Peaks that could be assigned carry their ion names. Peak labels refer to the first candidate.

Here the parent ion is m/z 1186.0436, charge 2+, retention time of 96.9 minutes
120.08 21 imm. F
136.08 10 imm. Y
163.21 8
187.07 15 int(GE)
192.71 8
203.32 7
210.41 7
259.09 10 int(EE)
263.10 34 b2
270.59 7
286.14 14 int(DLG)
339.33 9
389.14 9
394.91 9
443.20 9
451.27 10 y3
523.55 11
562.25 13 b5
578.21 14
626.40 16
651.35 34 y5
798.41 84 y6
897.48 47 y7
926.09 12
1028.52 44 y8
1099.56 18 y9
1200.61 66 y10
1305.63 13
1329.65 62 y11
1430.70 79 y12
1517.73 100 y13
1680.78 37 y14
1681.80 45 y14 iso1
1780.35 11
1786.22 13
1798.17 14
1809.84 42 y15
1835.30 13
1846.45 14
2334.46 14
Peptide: FDLGEEYSTETAMVFAELYR, 0.99
Monoisotopic mass: 2370.0726 Da
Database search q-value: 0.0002
Source protein: Chemical-damaging agent resistance protein C (THSYN_05185, A0A2K8U497)
Position in protein: 143-162
Organism: Candidatus Thiodictyon
Neutral mass: 2370.073 Da

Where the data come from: Species: Candidatus Thiodictyon syntrophicum str. Cad16. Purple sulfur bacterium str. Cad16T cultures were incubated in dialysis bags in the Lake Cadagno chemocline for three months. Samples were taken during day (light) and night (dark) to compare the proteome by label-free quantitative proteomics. Cell pellets lysed in sodium deoxycholate, sonicated, digested with iST kit; nanoLC C18 column, Q Exactive DDA, label-free quantification with MaxQuant. For digestion, trypsin was used. Fragmentation was carried out by HCD, with Q Exactive as the instrument.